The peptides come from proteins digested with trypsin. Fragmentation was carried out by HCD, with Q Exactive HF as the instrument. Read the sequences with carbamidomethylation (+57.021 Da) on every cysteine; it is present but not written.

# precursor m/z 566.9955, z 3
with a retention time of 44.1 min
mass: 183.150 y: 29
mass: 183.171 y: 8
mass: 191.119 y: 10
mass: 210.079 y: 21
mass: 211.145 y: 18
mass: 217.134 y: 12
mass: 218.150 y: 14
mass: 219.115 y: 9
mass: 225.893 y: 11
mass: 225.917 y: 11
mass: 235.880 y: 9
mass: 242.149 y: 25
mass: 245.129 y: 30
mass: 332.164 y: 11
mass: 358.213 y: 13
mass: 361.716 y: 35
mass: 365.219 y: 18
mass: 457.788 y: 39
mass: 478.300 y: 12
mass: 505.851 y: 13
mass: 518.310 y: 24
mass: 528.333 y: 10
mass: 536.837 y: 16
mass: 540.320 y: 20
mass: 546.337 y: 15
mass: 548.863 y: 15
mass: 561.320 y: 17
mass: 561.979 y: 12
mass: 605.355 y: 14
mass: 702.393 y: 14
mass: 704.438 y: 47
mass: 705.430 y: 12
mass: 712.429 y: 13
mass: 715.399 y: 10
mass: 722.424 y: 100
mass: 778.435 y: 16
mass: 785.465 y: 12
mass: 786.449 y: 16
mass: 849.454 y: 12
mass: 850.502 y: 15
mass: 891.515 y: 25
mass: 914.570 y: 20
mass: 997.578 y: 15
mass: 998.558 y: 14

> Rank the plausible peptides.
KM[+15.9949]ALELFKPFIFAK
How sure: very high, 99%

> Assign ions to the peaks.
218.150: y2 | 365.219: y3 | 478.300: y4 | 722.424: y6 | 361.716: y6^2 | 850.502: y7 | 997.578: y8 | 712.429: y12^2 | 702.393: b6 | 849.454: b7 | 561.320: precursor-NH3^3 | 332.164: internal M[+15.9949]AL | 358.213: internal PFI

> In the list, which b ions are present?
b6 and b7.